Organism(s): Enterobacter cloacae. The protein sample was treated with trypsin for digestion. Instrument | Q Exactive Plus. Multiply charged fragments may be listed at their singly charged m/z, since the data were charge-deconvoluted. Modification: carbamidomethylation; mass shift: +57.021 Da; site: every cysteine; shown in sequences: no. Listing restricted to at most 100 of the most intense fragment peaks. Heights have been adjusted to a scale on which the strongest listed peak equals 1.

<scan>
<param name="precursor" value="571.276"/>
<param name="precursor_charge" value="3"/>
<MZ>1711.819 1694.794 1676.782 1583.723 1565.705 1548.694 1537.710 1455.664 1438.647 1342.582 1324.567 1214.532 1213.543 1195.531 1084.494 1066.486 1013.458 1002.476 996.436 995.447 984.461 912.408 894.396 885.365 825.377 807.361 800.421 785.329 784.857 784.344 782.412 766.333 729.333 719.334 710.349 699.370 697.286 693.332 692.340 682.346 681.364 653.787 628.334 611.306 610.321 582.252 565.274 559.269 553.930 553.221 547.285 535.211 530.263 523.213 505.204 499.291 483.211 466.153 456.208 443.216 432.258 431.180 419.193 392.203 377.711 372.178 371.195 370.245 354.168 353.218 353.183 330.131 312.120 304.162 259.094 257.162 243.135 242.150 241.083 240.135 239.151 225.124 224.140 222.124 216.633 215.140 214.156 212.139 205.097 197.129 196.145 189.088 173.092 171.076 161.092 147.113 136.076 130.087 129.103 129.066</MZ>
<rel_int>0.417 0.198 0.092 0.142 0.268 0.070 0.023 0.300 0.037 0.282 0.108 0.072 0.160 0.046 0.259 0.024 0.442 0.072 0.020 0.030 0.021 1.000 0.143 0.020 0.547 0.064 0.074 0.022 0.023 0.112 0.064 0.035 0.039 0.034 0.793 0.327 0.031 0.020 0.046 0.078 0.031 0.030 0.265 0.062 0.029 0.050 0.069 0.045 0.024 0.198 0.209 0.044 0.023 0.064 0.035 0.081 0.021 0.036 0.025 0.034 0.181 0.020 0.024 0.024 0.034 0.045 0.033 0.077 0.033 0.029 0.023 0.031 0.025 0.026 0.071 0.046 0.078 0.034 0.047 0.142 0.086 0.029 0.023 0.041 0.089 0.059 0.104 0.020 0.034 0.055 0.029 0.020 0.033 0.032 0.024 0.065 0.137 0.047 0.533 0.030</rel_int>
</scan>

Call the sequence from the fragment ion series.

Precursor record: m/z 571.276 | charge 3+ | neutral mass 1710.806 Da.

y ions, from the C-terminus, starting at water plus a proton (19.018):
y1 147.113: +128.095 = K
y3 432.258: +285.145 = maybe E + R, or V + W; order not shown
y4 547.285: +115.027 = D
y5 710.349: +163.064 = Y
y6 825.377: +115.028 = D
y7 912.408: +87.031 = S
y8 1013.458: +101.050 = T
y9 1084.494: +71.036 = A
y10 1213.543: +129.049 = E
y11 1342.582: +129.039 = E
y12 1455.664: +113.082 = L/I
y13 1583.723: +128.059 = Q
What is left from the last y ion to MH+: 128.09 = K

Beginning at a proton (1.007), read the b ions from the N-terminus:
b2 257.162: +256.155 = maybe K + Q; order not shown
b3 370.245: +113.083 = L/I
b4 499.291: +129.046 = E
b5 628.334: +129.043 = E
b6 699.370: +71.036 = A
b7 800.421: +101.051 = T
b9 1002.476: +202.055 = maybe D + S; order not shown
b 1565.705: +563.229 = a gap, left open
MH+ minus water minus the last b ion: 128.10 = K

Reading, N- to C-terminus: KQLEEATSDYD[285.145]K (unresolved stretches are given as masses). I and L are not distinguished.

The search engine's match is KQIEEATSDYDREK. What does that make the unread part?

The gap of 285.145 is RE, calculated 285.144.
The peptide's calculated mass is 1710.806 Da.

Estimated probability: 99%
Ion assignments:
- 129.103: y1-H2O
- 130.087: y1-NH3
- 136.076: Imm-Y
- 147.113: y1
- 161.092: int TS-CO
- 171.076: int TS-H2O
- 173.092: int AT
- 189.088: int TS
- 214.156: int QI-CO
- 215.140: int IE-CO
- 216.633: y3++
- 225.124: int IE-H2O
- 239.151: b2-H2O
- 240.135: b2-NH3
- 241.083: int EE-H2O
- 242.150: int QI
- 243.135: int IE
- 257.162: b2
- 259.094: int EE
- 312.120: int EEA-H2O
- 330.131: int EEA
- 353.183: int QIE-H2O
- 353.218: b3-NH3
- 354.168: int IEE-H2O
- 370.245: b3
- 371.195: int QIE
- 372.178: int IEE
- 392.203: b7-NH3++
- 431.180: int EEAT
- 432.258: y3
- 443.216: int IEEA
- 499.291: b4
- 530.263: y4-NH3
- 547.285: y4
- 565.274: parent-H2O+++
- 610.321: b5-H2O
- 611.306: b5-NH3
- 628.334: b5
- 681.364: b6-H2O
- 682.346: b6-NH3
- 692.340: y5-H2O
- 699.370: b6
- 710.349: y5
- 719.334: y12-H2O++
- 782.412: b7-H2O
- 800.421: b7
- 807.361: y6-H2O
- 825.377: y6
- 894.396: y7-H2O
- 912.408: y7
- 984.461: b9-H2O
- 995.447: y8-H2O
- 996.436: y8-NH3
- 1002.476: b9
- 1013.458: y8
- 1066.486: y9-H2O
- 1084.494: y9
- 1195.531: y10-H2O
- 1213.543: y10
- 1324.567: y11-H2O
- 1342.582: y11
- 1438.647: y12-NH3
- 1455.664: y12
- 1537.710: a13
- 1548.694: b13-NH3
- 1565.705: b13
- 1583.723: y13
- 1711.819: parent